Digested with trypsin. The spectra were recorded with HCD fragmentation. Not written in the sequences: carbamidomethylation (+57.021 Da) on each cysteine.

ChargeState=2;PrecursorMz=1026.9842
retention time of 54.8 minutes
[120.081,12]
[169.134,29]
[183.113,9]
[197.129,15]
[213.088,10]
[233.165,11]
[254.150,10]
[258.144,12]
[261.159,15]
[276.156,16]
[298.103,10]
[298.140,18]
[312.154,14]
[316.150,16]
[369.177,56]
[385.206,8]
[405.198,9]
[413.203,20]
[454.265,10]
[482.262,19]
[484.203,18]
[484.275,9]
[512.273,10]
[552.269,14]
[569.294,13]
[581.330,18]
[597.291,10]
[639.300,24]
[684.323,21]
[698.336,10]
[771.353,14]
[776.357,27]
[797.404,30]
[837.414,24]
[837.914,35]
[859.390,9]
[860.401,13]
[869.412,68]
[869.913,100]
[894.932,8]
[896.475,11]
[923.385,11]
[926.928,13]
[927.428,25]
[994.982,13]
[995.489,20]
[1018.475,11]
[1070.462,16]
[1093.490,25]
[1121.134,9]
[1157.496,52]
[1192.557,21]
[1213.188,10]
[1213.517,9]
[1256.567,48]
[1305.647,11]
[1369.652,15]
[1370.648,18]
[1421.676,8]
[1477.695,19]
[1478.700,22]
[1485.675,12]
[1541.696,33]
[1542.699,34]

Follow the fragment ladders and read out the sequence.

The neutral mass of the precursor (m/z 1026.9842, 2+) is 2051.954 Da.

y ladder, starting at 19.018 for water plus a proton, read from the C-terminus:
y2 276.156: +257.138 = a gap, perhaps E + K, or R + T
y3 405.198: +129.042 = E
y4 552.269: +147.071 = F
y5 639.300: +87.031 = S
y6 776.357: +137.057 = H
y7 923.385: +147.028 = M(+15.99)
y8 1070.462: +147.077 = F
y9 1157.496: +87.034 = S
y10 1256.567: +99.071 = V
y11 1369.652: +113.085 = L/I
y13 1541.696: +172.044 = a gap, perhaps D + G
MH+ - last y ion: 511.27 = a stretch that the mass alone does not identify

b series | from N-terminus | start H+ (1.007):
b 316.150: +315.143 = a stretch that the mass alone does not identify
b 413.203: +97.053 = P
b 512.273: +99.070 = V
b 569.294: +57.021 = G
b 684.323: +115.029 = D
b 797.404: +113.081 = L/I
b 896.475: +99.071 = V

Reading, N- to C-terminus: [315.143]PVGDLVSFM[+15.9949]HSFE[257.138] (unresolved stretches are given as masses). Read L as L or I.

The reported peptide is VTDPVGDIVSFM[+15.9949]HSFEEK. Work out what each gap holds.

315.143: VTD, 315.143 by calculation
257.138: EK, 257.138 by calculation
Peptide mass: 2051.951 Da (calculated).

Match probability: 0.99
What each peak is:
- 120.08: Imm-F
- 169.13: int PV-CO
- 183.11: b2-H2O
- 197.13: int PV
- 213.09: int DP
- 254.15: int PVG
- 258.14: y2-H2O
- 276.16: y2
- 298.14: b3-H2O
- 312.15: int DPV
- 316.15: b3
- 369.18: int DPVG
- 385.21: a4
- 405.20: y3
- 413.20: b4
- 482.26: int PVGDI
- 484.28: a5
- 512.27: b5
- 552.27: y4
- 569.29: b6
- 581.33: int PVGDIV
- 639.30: y5
- 684.32: b7
- 771.35: y13 2+
- 776.36: y6
- 797.40: b8
- 837.41: y15-CH4SO 2+
- 837.91: y15-CH4SO 2+ isotope
- 859.39: y7-CH4SO
- 860.40: y15-H2O 2+
- 869.41: y15 2+
- 869.91: y15 2+ isotope
- 894.93: y16-CH4SO 2+
- 896.48: b9
- 923.39: y7
- 926.93: y16 2+
- 927.43: y16 2+ isotope
- 994.98: precursor-CH4SO 2+
- 995.49: precursor-CH4SO 2+ isotope
- 1018.48: precursor-NH3 2+
- 1070.46: y8
- 1093.49: y9-CH4SO
- 1157.50: y9
- 1192.56: y10-CH4SO
- 1256.57: y10
- 1305.65: y11-CH4SO
- 1369.65: y11
- 1370.65: y11 isotope
- 1477.70: y13-CH4SO
- 1478.70: y13-CH4SO isotope
- 1541.70: y13
- 1542.70: y13 isotope